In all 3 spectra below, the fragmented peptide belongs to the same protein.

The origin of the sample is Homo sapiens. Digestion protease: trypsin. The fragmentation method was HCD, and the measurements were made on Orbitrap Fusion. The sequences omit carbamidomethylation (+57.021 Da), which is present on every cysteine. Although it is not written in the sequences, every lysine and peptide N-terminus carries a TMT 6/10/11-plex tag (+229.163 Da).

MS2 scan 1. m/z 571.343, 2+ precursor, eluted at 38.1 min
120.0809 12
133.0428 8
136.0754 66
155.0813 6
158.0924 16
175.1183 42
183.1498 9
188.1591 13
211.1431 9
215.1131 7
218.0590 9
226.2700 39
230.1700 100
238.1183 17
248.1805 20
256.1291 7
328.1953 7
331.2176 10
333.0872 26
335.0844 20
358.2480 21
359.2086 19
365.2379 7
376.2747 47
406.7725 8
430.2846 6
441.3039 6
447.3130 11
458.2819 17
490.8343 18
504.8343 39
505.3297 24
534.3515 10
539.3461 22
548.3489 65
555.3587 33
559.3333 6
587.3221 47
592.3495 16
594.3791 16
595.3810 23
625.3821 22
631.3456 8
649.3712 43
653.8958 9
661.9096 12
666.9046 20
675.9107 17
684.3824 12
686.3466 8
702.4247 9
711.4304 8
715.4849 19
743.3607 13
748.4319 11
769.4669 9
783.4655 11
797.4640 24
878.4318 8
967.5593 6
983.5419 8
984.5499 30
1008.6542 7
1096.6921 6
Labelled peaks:
175.12 → y1+ +R
555.36 → y5+
783.47 → y7+ +VE
359.21 → b1+ +E
458.28 → b2+ +V
587.32 → b3+ +E
684.38 → b4+ +P
797.46 → b5+ +L
967.56 → b7+ +LG
158.09 → y1-NH3+
215.11 → y2-NH3+
328.20 → y3-NH3+
331.22 → a1+
430.28 → a2+
559.33 → a3+
769.47 → a5+
230.17 → whole tag
Best match: EVEPLLGR - high, 99%

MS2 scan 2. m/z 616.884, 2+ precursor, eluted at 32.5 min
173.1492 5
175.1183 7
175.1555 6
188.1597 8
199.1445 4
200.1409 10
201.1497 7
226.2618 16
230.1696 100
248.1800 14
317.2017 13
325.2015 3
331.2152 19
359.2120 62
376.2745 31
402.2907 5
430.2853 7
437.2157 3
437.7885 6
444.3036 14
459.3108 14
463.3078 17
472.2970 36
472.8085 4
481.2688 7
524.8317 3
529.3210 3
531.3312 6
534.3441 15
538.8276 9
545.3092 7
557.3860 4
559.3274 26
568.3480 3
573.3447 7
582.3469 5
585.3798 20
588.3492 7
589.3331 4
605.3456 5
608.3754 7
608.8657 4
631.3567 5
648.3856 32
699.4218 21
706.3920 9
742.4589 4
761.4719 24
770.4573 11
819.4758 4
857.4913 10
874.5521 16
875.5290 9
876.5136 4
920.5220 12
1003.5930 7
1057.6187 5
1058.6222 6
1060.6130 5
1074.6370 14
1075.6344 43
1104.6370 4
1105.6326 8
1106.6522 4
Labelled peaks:
376.27 → y1+ +K
463.31 → y2+ +S
534.34 → y3+ +A
648.39 → y4+ +N
761.47 → y5+ +I
874.55 → y6+ +I
359.21 → b1+ +E
472.30 → b2+ +I
585.38 → b3+ +I
699.42 → b4+ +N
770.46 → b5+ +A
857.49 → b6+ +S
631.36 → y4-NH3+
331.22 → a1+
444.30 → a2+
557.39 → a3+
608.38 → prec-NH3++
230.17 → whole tag
Best match: EIINASK - high, 99%

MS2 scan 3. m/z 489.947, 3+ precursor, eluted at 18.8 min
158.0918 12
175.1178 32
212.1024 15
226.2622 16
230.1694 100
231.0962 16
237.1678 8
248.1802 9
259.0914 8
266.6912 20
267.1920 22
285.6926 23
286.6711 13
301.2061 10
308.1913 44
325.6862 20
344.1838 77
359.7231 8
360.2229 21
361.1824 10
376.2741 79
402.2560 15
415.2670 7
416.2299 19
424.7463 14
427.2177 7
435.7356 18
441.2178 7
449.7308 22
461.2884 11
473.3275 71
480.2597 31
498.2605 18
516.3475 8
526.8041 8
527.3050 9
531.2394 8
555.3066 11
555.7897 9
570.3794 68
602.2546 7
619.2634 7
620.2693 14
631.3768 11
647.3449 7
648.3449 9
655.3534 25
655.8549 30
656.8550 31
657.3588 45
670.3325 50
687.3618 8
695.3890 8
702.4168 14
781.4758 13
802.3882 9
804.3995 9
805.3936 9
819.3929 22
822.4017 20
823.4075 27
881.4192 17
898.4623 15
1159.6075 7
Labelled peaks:
376.27 → y1+ +K
473.33 → y2+ +P
237.17 → y2++
570.38 → y3+ +P
285.69 → y3++
781.48 → y5+ +PN
526.80 → y7++ +RD
301.21 → b1+ +A
416.23 → b2+ +D
286.67 → b3++ +R
687.36 → b4+ +D
344.18 → b4++
898.46 → b6+ +PN
449.73 → b6++
498.26 → b7++ +P
555.31 → b3-NH3+
670.33 → b4-NH3+
441.22 → b6-NH3++
212.10 → int PN
230.17 → whole tag
527.31 → y7++ iso1
Best match: ADRDPNPPK - high, 99%

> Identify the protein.
DNA-directed RNA polymerase III subunit RPC1 (POLR3A, O14802).

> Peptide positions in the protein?
EVEPLLGR (206-213), EIINASK (1072-1078), ADRDPNPPK (1366-1374).

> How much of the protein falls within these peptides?
24 of 1390 amino acid residues (2%).